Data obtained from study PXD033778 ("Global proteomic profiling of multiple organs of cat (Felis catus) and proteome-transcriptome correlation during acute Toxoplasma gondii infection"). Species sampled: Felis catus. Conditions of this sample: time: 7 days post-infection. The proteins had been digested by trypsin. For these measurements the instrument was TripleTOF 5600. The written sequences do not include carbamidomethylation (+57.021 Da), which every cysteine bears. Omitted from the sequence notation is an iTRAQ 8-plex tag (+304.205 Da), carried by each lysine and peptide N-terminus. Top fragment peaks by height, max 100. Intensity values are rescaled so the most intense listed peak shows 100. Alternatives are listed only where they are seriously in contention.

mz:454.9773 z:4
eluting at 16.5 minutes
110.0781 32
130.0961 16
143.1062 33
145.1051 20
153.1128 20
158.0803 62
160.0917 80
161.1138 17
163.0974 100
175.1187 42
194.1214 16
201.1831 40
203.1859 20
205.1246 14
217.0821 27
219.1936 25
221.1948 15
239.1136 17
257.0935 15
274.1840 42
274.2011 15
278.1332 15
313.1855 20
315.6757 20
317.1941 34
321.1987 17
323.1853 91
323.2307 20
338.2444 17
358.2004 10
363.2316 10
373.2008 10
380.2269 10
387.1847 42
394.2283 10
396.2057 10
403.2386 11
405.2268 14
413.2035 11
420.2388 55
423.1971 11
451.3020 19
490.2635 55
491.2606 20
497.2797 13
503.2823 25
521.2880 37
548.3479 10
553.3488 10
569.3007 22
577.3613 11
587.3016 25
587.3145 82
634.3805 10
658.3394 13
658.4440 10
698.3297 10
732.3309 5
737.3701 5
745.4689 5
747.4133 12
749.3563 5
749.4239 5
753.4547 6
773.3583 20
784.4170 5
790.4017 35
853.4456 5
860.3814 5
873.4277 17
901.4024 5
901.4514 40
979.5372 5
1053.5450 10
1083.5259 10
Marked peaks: y1 +R at 175.1187, y2 +V at 274.1840, y4 +SE at 490.2635, y5 +P at 587.3145, b1 +D at 420.2388, b2 +T at 521.2880, b3 +H at 658.3394, b4 +D at 773.3583, b4(2+) at 387.1847, y5-18 at 569.3007, b2-18 at 503.2823, b7-18 at 1083.5259, int PSEV at 413.2035
Shortlist:
1) DTHDQLSEPSEVR - 99%
Formula: C68[13C]7H121N22[15N]O29
Calculated mass: 1815.8906 Da
Matched intensity: 27%
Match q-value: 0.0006
From protein: Plectin (PYGM, A0ABI7VTX6)
Residues: 4218-4230
Organism: Felis catus
Precursor neutral mass: 1815.880 Da
Residues whose order the peaks leave open: Q5-E8, S10-E11